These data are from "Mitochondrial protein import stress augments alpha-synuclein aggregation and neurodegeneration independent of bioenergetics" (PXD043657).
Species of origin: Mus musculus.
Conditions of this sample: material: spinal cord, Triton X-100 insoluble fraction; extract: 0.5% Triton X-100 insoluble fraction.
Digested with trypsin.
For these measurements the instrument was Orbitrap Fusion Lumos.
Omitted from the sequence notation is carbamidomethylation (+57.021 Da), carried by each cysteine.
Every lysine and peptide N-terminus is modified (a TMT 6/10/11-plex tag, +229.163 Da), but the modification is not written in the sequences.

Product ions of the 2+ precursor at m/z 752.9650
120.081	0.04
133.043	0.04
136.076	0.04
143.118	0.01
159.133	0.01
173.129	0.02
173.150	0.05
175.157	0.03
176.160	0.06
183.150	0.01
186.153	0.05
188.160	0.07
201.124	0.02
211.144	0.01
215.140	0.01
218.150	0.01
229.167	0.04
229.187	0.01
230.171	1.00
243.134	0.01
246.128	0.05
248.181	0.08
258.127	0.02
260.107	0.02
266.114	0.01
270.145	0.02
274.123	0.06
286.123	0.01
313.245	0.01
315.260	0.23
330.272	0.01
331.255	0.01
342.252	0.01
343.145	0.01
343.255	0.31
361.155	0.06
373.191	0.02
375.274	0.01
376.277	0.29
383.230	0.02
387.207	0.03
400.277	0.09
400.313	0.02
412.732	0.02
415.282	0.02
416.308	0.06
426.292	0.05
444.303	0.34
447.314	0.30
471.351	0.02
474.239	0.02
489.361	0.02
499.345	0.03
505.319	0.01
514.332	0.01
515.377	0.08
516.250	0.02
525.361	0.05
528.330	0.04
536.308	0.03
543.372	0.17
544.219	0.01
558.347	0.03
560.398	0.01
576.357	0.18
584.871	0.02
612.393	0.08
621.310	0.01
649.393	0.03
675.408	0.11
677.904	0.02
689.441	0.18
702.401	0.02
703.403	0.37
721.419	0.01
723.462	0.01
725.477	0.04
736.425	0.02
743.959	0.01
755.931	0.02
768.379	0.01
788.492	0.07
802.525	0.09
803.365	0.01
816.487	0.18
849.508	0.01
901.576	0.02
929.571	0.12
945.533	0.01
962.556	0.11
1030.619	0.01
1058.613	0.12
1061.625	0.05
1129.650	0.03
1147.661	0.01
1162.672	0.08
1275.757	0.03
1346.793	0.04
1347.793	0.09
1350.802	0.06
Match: LTVCILEAK 99%
Formula: C62[13C]8H123N13[15N]2O18S; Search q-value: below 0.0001; Species: Mus musculus; Order taken from the database: none
Annotated peaks: [(133.043, "imm(C(cam))"), (173.129, "TV-CO internal"), (201.124, "TV internal"), (215.140, "LE-CO internal"), (230.171, "tag ion"), (243.134, "LE internal"), (246.128, "CI-CO internal"), (260.107, "VC internal"), (274.123, "CI internal"), (315.260, "a(1)"), (343.145, "TVC-H2O internal"), (343.255, "b(1)"), (361.155, "TVC internal"), (373.191, "VCI internal"), (376.277, "y(1)"), (387.207, "CIL internal"), (416.308, "a(2)"), (426.292, "b(2)-H2O"), (444.303, "b(2)"), (447.314, "y(2)"), (474.239, "TVCI internal"), (515.377, "a(3)"), (516.250, "CILE internal"), (525.361, "b(3)-H2O"), (543.372, "b(3)"), (558.347, "y(3)-H2O"), (576.357, "y(3)"), (675.408, "a(4)"), (689.441, "y(4)"), (703.403, "b(4)"), (743.959, "prec-H2O(2+)"), (788.492, "a(5)"), (802.525, "y(5)"), (816.487, "b(5)"), (901.576, "a(6)"), (929.571, "b(6)"), (945.533, "y(6)-NH3"), (962.556, "y(6)"), (1030.619, "a(7)"), (1058.613, "b(7)"), (1061.625, "y(7)"), (1129.650, "b(8)"), (1162.672, "y(8)")]